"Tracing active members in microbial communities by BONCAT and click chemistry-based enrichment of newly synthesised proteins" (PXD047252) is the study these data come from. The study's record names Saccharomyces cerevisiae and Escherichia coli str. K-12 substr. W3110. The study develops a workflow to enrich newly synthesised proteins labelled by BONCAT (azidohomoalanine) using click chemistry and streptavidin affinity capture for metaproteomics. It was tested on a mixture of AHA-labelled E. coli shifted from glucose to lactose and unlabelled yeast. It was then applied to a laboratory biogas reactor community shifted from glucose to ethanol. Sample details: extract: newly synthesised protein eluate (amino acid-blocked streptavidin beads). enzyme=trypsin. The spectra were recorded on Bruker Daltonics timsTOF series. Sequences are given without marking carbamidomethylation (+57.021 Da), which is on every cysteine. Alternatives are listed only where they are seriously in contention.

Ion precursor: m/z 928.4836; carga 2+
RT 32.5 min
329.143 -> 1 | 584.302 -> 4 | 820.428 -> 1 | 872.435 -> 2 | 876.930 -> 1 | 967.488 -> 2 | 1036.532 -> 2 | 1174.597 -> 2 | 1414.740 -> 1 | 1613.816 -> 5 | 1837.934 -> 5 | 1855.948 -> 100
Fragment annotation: 584.302 b7; 820.428 b9; 872.435 y8-NH3; 967.488 b10; 1036.532 y9; 1414.740 y13; 1613.816 y16; 1855.948 precursor
Proposed peptides:
  IEAGAAAVHFEDQLASVK (prob. 90%)
Chemical formula: C82H130N22O27
Backbone bonds with an ion: 5 of 17
Species: Escherichia coli
Measured neutral mass: 1854.953 Da
Stretches of unproven order: I1-E2, A3-A5, V8-H9, E11-K18